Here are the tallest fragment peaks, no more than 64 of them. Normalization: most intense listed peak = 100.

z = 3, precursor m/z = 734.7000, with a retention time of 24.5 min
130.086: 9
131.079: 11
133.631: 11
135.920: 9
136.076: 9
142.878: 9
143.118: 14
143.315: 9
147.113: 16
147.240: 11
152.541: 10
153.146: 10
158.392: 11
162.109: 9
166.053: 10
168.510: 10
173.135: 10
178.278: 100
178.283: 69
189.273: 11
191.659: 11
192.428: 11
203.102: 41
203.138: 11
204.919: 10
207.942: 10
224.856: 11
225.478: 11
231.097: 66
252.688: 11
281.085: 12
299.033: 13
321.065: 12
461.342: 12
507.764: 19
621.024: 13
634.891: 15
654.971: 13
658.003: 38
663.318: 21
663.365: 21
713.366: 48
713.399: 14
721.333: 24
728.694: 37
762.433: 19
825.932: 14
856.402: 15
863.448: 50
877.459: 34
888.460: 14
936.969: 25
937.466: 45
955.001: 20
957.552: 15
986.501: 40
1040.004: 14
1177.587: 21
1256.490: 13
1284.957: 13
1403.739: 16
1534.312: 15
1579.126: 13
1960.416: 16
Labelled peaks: {"130.086": "y1-NH3", "136.076": "imm(Y)", "147.113": "y1", "203.102": "a2", "231.097": "b2", "507.764": "y9++", "658.003": "y17+++", "663.318": "b11++", "663.365": "y6", "713.366": "parent-CH4SO+++", "728.694": "parent-H2O+++", "762.433": "y7", "825.932": "y14-H2O++", "863.448": "y15++", "877.459": "y8", "936.969": "y16++", "937.466": "y16++ M+1", "986.501": "y17++", "1177.587": "y10", "1403.739": "y12"}
Possible peptides:
1. TEVM(ox)GQHLIYHDVLSSTQK (prob. 0.99)
Formula: C95H152N26O32S; Theoretical neutral mass: 2201.0787 Da; Explained intensity: 46%; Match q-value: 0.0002; Protein's organism: Bacillus subtilis; Measured neutral mass: 2201.078 Da

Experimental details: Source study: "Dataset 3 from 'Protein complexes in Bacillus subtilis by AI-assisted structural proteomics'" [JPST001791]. Sample: Bacillus subtilis subsp. subtilis str. 168. Recorded for this sample: strain: 168; material: cells, soluble proteome; treatment: in-cell crosslinking with DSSO; extract: crosslinked peptides enriched by cation exchange and size exclusion chromatography. The sample was digested using trypsin. Recorded on Orbitrap Fusion Lumos.